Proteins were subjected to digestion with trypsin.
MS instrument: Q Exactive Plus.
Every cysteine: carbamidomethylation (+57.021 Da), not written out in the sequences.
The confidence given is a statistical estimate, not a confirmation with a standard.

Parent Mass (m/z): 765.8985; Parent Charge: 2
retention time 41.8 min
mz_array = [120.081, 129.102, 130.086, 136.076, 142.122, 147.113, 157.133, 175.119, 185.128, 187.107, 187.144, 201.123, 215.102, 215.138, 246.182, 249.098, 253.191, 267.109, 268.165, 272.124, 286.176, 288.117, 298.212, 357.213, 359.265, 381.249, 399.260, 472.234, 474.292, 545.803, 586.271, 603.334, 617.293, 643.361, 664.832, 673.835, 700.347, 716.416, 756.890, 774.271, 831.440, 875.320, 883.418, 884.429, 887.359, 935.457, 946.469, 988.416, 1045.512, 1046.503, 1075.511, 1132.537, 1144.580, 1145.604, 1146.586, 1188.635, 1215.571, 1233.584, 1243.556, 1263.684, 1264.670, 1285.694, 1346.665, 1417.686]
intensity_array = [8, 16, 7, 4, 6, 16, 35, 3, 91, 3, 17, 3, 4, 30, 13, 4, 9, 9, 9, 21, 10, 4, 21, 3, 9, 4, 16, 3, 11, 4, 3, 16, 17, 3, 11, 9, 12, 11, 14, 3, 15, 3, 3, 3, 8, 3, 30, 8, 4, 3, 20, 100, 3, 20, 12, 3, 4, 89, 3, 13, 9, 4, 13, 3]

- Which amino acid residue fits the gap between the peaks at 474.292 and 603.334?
  The gap comes to 129.042. The residue that fits is glutamate (E), residue mass 129.043.

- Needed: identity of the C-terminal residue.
  K (lysine).

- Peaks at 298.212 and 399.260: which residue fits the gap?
  The difference is 101.048, which corresponds to threonine (T), residue mass 101.048.

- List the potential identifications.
  LALTGEDDIEDIVK, 99%

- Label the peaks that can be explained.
  y1-H2O	129.102
y1-NH3	130.086
y1	147.113
a2	157.133
b2	185.128
internal LT-CO	187.144
internal LT	215.138
y2	246.182
internal ALT-H2O	268.165
internal ALT	286.176
internal TGE	288.117
b3	298.212
y3	359.265
b4-H2O	381.249
b4	399.260
y4	474.292
y5	603.334
y11^2	617.293
y12-H2O^2	664.832
y12^2	673.835
b7	700.347
y6	716.416
p-H2O^2	756.890
y7	831.440
y8	946.469
y9	1075.511
y10	1132.537
y11-H2O	1215.571
y11	1233.584
y12	1346.665